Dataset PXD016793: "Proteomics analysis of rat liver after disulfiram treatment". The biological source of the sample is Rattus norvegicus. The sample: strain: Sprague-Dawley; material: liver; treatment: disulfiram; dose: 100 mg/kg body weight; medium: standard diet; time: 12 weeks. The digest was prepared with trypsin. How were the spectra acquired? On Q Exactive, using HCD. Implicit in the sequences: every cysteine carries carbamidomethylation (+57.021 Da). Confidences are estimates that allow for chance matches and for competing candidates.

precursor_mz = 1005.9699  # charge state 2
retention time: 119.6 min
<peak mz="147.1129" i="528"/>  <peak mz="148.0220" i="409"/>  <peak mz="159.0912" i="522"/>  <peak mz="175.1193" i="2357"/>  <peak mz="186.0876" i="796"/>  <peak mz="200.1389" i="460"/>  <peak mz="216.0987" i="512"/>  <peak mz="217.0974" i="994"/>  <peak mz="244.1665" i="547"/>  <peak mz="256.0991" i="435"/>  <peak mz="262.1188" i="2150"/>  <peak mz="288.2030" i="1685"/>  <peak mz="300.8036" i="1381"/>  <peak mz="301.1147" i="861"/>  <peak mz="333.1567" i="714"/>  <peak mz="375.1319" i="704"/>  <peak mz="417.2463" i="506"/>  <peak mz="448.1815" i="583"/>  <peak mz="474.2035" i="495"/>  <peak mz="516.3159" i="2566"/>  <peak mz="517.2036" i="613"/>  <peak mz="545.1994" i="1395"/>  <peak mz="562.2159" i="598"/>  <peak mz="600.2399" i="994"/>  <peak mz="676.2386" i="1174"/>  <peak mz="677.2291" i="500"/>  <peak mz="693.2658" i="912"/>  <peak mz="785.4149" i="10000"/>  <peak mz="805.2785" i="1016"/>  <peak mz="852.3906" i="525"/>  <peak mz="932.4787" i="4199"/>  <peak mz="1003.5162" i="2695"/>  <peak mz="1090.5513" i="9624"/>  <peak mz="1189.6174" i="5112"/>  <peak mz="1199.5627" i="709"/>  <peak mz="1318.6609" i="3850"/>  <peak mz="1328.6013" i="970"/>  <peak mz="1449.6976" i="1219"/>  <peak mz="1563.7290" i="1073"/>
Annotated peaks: y1 at 175.1193, y2 at 288.2030, y3 at 417.2463, y4 at 516.3159, y7 at 785.4149, y8 at 932.4787, y9 at 1003.5162, y10 at 1090.5513, y11 at 1189.6174, y12 at 1318.6609, y13 at 1449.6976, y14 at 1563.7290, b2 at 262.1188, b3 at 333.1567, b4 at 448.1815, b5 at 562.2159, b6 at 693.2658, b5-NH3 at 545.1994, b6-NH3 at 676.2386, b7-NH3 at 805.2785, internal NA at 186.0876, internal NAD at 301.1147, internal NME at 375.1319, internal NMEV at 474.2035
Interpretation: FNADNMEVSAFPGDVEIR (confidence 99%)
Elemental formula: C87H131N23O30S; Monoisotopic mass: 2009.9153 Da; Mass error: +4.9 ppm; Explained intensity: 85%; Bond coverage: 14 of 17; Measured neutral mass: 2009.925 Da; Stretches of unproven order: F1-N2, P12-D14